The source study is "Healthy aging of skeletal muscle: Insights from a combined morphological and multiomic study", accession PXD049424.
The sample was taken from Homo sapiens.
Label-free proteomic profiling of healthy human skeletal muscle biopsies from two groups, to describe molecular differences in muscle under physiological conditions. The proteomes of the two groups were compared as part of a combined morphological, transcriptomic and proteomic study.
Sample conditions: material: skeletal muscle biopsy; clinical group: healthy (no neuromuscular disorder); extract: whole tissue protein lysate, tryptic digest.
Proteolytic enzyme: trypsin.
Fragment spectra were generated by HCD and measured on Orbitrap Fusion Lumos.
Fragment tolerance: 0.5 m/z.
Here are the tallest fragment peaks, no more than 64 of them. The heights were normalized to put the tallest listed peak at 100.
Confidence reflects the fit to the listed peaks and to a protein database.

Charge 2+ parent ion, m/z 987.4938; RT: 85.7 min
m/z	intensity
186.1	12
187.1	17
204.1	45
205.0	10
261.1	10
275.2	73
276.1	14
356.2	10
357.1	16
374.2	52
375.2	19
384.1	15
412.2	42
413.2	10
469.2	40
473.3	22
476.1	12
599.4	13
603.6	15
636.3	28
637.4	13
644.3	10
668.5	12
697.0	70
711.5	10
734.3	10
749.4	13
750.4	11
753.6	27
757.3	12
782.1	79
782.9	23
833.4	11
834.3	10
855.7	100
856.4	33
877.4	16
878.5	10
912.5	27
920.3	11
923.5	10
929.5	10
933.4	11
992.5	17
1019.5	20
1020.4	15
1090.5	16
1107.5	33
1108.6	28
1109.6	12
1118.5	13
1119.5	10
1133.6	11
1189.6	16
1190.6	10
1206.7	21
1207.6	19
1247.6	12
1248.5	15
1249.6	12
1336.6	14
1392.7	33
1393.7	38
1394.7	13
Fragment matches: {"204.1": "y2 +GK", "275.2": "y3 +A", "374.2": "y4 +V", "473.3": "y5 +V", "636.3": "y6 +Y", "749.4": "y7 +I", "877.4": "y8 +K", "992.5": "y9 +D", "1107.5": "y10 +D", "1206.7": "y11 +V", "668.5": "y12²⁺ +E", "1392.7": "y13 +G", "697.0": "y13²⁺", "753.6": "y14²⁺ +L", "782.1": "y15²⁺ +G", "855.7": "y16²⁺ +F", "412.2": "b3 +C[+47.9847]LF", "469.2": "b4 +G", "186.1": "y2-H2O", "187.1": "y2-NH3", "356.2": "y4-H2O", "357.1": "y4-NH3", "1090.5": "y10-NH3", "1189.6": "y11-NH3", "384.1": "a3", "413.2": "b3 isotope", "637.4": "y6 isotope", "878.5": "y8 isotope", "1108.6": "y10 isotope", "1190.6": "y11-NH3 isotope", "1207.6": "y11 isotope"}
Likeliest peptide: C[+47.9847]LFGLGEVDDKIYVVAGK [highly likely]
Precursor error: -4.3 ppm
Bonds covered: 15 of 17
Taxon: Homo sapiens
Precursor neutral mass: 1972.973 Da
Residues the ladder does not order: C1-L2, G17-K18